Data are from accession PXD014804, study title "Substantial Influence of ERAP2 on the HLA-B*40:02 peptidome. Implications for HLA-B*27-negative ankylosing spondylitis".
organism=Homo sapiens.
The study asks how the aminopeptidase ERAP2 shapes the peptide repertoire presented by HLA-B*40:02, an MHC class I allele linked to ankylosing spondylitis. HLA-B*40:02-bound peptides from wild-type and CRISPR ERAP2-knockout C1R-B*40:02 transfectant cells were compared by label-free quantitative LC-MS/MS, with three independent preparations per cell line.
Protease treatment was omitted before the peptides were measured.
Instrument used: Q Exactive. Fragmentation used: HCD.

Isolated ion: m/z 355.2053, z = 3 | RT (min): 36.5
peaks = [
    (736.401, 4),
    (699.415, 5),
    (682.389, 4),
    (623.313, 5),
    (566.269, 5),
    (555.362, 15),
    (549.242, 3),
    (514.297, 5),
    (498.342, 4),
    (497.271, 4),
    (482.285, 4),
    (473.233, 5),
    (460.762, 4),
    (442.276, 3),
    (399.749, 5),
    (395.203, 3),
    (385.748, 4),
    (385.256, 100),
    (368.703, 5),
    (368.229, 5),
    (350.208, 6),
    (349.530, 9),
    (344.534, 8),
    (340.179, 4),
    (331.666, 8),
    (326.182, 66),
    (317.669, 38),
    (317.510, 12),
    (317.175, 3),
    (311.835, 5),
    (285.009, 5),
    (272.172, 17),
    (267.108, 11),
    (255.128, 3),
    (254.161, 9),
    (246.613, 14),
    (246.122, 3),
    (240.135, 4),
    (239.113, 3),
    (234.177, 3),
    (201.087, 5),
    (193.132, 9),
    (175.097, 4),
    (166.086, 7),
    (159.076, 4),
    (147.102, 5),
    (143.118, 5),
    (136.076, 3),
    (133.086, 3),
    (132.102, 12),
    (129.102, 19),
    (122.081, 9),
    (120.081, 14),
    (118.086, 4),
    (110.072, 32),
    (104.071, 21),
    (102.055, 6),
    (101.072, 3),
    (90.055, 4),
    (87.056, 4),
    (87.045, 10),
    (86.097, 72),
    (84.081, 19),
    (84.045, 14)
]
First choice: HEKNGLPRL
Match confidence: confident
Also possible: nothing close
PTMs: none; Precursor error: +0.6 ppm; Intensity explained: 52%; Source protein: Carbohydrate sulfotransferase 10 (CHST10, O43529); Observed mass: 1062.594 Da; Stretches of unproven order: H1-E2, P7-R8
Peak annotations: 84.045 [imm E-H2O] | 84.081 [imm K-NH3] | 86.097 [imm L/I] | 87.056 [imm N] | 102.055 [imm E] | 110.072 [imm H] | 132.102 [y1] | 193.132 [y3++] | 239.113 [a2] | 246.122 [b4-H2O++] | 246.613 [b4-NH3++] | 254.161 [int(PR)] | 255.128 [b4++] | 267.108 [b2] | 331.666 [b6-NH3++] | 340.179 [b6++] | 349.530 [precursor-NH3+++] | 368.229 [y3-NH3] | 385.256 [y3] | 395.203 [b3] | 498.342 [y4] | 549.242 [b5-NH3] | 555.362 [y5] | 566.269 [b5]